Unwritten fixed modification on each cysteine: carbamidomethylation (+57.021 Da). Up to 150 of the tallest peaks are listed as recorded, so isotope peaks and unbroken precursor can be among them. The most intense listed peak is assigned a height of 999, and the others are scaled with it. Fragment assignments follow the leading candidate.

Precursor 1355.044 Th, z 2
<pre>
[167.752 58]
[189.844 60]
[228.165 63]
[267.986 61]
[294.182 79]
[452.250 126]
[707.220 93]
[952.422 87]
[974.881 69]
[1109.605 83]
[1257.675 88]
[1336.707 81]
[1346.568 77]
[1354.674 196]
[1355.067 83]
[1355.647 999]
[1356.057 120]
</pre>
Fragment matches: 294.182 y2, 452.250 y4, 707.220 b6
Proposed sequence: [Acetyl]-MDCSNGCSAECTGEGGSKEVVGTFK
Est. probability: 0.60
Measured neutral mass: 2708.073 Da

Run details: The sample was sourced from Homo sapiens. Sample conditions: material: retinal pigment epithelium, organelle-enriched fraction; clinical group: early AMD (Minnesota Grading System stage 2). Peptides were generated by digestion with trypsin. The instrument in this experiment was Orbitrap Fusion Lumos.